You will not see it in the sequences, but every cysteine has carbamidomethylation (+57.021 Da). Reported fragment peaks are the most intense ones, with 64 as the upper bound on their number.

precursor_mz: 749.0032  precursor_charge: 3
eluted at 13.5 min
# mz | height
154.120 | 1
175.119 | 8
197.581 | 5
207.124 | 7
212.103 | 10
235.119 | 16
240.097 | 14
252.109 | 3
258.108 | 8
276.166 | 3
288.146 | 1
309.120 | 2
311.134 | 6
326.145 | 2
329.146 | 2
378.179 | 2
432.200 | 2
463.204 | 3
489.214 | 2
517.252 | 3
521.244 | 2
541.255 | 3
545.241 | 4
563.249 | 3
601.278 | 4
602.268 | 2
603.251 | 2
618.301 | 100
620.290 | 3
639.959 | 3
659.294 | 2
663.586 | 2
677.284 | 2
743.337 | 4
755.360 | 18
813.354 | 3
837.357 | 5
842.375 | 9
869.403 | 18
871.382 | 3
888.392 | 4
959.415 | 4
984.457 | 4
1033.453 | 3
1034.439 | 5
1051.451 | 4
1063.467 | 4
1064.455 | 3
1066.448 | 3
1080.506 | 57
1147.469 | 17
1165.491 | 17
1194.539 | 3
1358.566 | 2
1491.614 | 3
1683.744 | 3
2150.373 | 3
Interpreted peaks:
mz,ion
175.119,y(1)
276.166,y(2)
521.244,y(4)
618.301,y(5)
755.360,y(6)
378.179,y(6)++
869.403,y(7)
1080.506,y(9)
1194.539,y(10)
813.354,y(15)++
258.108,b(2)
329.146,b(3)
563.249,b(5)
888.392,b(10)
1051.451,b(11)
1165.491,b(12)
601.278,y(5)-NH3
1063.467,y(9)-NH3
240.097,b(2)-H2O
311.134,b(3)-H2O
545.241,b(5)-H2O
602.268,b(6)-H2O
603.251,b(6)-NH3
659.294,b(7)-H2O
871.382,b(10)-NH3
1033.453,b(11)-H2O
1034.439,b(11)-NH3
1147.469,b(12)-H2O
1358.566,b(14)-H2O
743.337,precursor-NH3+++
207.124,int. PH-CO
212.103,int. NP
235.119,int. PH
252.109,int. NH
326.145,int. NPN
463.204,int. PNNH
Peptide: EQAPHGGPGGYNPNNHPNMTR (prob. 0.99)
PTMs: none
Molecular formula: C93H137N33O31S
Theoretical neutral mass: 2243.9879 Da
Mass error: -0.1 ppm
Share of listed intensity explained: 85%
From protein: COP9 signalosome complex subunit 6 (SMACR_07365, A0A8S8ZQD8)
Observed mass: 2243.988 Da

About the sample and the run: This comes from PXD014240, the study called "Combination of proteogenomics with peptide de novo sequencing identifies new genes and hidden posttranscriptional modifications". organism=Sordaria macrospora. Protease for the digest: trypsin.